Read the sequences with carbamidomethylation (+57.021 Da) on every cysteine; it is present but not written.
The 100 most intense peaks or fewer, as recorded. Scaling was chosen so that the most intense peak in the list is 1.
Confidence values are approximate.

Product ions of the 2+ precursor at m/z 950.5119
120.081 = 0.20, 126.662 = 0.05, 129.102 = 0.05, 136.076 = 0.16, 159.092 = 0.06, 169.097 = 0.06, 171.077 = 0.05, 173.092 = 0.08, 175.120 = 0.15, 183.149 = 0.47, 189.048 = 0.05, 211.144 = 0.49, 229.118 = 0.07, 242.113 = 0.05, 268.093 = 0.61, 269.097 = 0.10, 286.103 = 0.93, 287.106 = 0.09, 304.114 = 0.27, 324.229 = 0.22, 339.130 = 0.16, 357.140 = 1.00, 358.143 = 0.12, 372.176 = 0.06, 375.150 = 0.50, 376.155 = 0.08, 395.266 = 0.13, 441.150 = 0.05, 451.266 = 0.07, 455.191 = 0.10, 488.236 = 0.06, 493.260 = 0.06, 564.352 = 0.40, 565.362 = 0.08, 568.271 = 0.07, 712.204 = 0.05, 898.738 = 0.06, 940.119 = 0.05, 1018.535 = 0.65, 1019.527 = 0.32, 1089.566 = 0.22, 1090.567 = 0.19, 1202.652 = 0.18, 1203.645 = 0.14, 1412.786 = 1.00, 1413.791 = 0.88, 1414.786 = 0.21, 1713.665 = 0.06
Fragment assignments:
175.120 → y1 +R
451.266 → y3 +YL
564.352 → y4 +I
1018.535 → y8
1089.566 → y9 +A
1202.652 → y10 +L
1412.786 → y12 +PL
304.114 → b3 +DST
375.150 → b4 +A
488.236 → b5 +I
286.103 → b3-H2O
357.140 → b4-H2O
169.097 → int(AP)
173.092 → int(TA)
183.149 → int(IP-CO)
211.144 → int(IP)
229.118 → int(DI)
324.229 → int(IPL)
395.266 → int(AIPL)
455.191 → int(PNQD)
568.271 → int(PNQDI)
136.076 → imm. Y
287.106 → b3-H2O isotope
358.143 → b4-H2O isotope
376.155 → b4 isotope
1090.567 → y9 isotope
1413.791 → y12 isotope
1414.786 → y12 2nd isotope
Match: DSTAIPLLAPNQDIYLR
Est. probability: 99%
Competing matches: -
Calculated monoisotopic mass: 1899.0102 Da
Matched intensity: 79%
Backbone bonds with an ion: 9 of 16
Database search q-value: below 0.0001
From protein: Uroporphyrin-III C-methyltransferase (hemX, B4F1X1)
Species: Proteus mirabilis
Order taken from the database: D1-T3, P6-L7, P10-D13, Y15-L16

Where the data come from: The study covers Candida albicans and Proteus mirabilis HI4320. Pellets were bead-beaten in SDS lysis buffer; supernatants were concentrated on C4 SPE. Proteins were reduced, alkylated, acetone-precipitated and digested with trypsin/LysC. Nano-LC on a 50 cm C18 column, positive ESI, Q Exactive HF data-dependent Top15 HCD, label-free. Protein cleavage by trypsin. Analysis was carried out on Q Exactive HF.